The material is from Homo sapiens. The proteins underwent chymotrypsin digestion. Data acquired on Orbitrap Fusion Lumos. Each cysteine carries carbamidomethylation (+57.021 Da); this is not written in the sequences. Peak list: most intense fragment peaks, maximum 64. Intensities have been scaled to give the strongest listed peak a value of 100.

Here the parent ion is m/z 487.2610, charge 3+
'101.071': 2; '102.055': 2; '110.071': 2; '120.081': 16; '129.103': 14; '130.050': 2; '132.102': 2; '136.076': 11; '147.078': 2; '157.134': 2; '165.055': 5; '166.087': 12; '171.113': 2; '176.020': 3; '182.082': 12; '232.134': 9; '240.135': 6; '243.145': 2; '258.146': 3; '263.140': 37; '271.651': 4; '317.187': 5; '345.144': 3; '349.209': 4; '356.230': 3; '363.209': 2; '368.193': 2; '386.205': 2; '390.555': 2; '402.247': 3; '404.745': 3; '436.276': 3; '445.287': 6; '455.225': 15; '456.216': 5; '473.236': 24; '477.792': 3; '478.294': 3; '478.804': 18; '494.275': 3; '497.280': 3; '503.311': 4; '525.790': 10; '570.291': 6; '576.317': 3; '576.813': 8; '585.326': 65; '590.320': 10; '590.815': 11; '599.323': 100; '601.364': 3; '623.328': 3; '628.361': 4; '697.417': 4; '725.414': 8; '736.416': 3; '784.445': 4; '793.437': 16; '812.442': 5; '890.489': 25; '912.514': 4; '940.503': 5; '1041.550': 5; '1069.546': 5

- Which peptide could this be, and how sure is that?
  KEQSPPGLRGFPF
ID confidence: 99%

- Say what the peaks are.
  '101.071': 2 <immonium Q>; '102.055': 2 <immonium E>; '110.071': 2 <?>; '120.081': 16 <immonium F>; '129.103': 14 <?>; '130.050': 2 <?>; '132.102': 2 <?>; '136.076': 11 <?>; '147.078': 2 <?>; '157.134': 2 <?>; '165.055': 5 <?>; '166.087': 12 <y1+>; '171.113': 2 <int GL>; '176.020': 3 <?>; '182.082': 12 <?>; '232.134': 9 <?>; '240.135': 6 <b2-H2O+>; '243.145': 2 <?>; '258.146': 3 <b2+>; '263.140': 37 <y2+>; '271.651': 4 <?>; '317.187': 5 <?>; '345.144': 3 <int EQS>; '349.209': 4 <?>; '356.230': 3 <?>; '363.209': 2 <?>; '368.193': 2 <b3-H2O+>; '386.205': 2 <b3+>; '390.555': 2 <?>; '402.247': 3 <?>; '404.745': 3 <?>; '436.276': 3 <?>; '445.287': 6 <?>; '455.225': 15 <b4-H2O+>; '456.216': 5 <?>; '473.236': 24 <b4+>; '477.792': 3 <?>; '478.294': 3 <?>; '478.804': 18 <?>; '494.275': 3 <y9++>; '497.280': 3 <b9++>; '503.311': 4 <?>; '525.790': 10 <b10++>; '570.291': 6 <b5+>; '576.317': 3 <?>; '576.813': 8 <?>; '585.326': 65 <?>; '590.320': 10 <b11-H2O++>; '590.815': 11 <b11-NH3++>; '599.323': 100 <b11++>; '601.364': 3 <?>; '623.328': 3 <y5+>; '628.361': 4 <int PGLRGF>; '697.417': 4 <?>; '725.414': 8 <?>; '736.416': 3 <y6+>; '784.445': 4 <?>; '793.437': 16 <y7+>; '812.442': 5 <?>; '890.489': 25 <y8+>; '912.514': 4 <?>; '940.503': 5 <?>; '1041.550': 5 <?>; '1069.546': 5 <?>

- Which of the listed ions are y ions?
  y1, y2, y5, y6, y7, y8 and y9.

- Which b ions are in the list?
  b2, b3, b4, b5, b9, b10 and b11.

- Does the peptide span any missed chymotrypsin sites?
  Number missed: 1, directly after L8.

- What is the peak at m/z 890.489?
  For m/z 890.489, the assignment is y8+: the last 8 residues (PGLRGFPF), charge 1+.